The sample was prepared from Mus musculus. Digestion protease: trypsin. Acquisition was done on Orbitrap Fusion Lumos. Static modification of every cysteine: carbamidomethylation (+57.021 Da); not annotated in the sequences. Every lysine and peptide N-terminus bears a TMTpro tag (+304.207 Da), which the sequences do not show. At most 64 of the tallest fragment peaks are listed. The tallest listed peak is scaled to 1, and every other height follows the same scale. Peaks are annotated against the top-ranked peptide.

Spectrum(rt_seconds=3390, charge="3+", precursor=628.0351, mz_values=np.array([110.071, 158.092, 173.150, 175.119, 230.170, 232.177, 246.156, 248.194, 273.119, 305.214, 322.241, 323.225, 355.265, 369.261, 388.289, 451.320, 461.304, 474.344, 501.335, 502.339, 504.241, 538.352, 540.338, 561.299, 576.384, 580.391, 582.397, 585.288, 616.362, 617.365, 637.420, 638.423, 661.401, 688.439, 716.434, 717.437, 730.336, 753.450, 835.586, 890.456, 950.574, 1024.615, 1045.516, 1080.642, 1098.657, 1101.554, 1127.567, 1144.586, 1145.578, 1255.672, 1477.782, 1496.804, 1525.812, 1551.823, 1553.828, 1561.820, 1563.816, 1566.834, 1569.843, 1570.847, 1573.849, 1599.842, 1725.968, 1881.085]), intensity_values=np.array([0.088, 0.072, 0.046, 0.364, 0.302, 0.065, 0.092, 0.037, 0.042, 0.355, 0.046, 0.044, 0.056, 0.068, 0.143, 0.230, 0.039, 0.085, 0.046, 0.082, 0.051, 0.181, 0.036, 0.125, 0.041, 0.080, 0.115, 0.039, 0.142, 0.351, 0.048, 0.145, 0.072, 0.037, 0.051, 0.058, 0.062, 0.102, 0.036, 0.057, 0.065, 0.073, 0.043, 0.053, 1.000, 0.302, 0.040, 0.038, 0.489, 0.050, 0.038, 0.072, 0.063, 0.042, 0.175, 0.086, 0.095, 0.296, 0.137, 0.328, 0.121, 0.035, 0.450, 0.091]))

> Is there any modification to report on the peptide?
Modifications to report: none.

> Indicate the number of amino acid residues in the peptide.
Residue count: 12.

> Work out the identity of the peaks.
y1 175.119
y5 561.299
y8 890.456
y11 1145.578
b1(2+) 369.261
b3(2+) 461.304
b5(2+) 540.338
b7(2+) 661.401
y1-NH3 158.092
y2-NH3 273.119
y11-H2O 1127.567
cleaved tag 305.214

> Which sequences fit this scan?
KPSASLEATVDR
Conf.: firm

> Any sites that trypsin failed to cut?
No.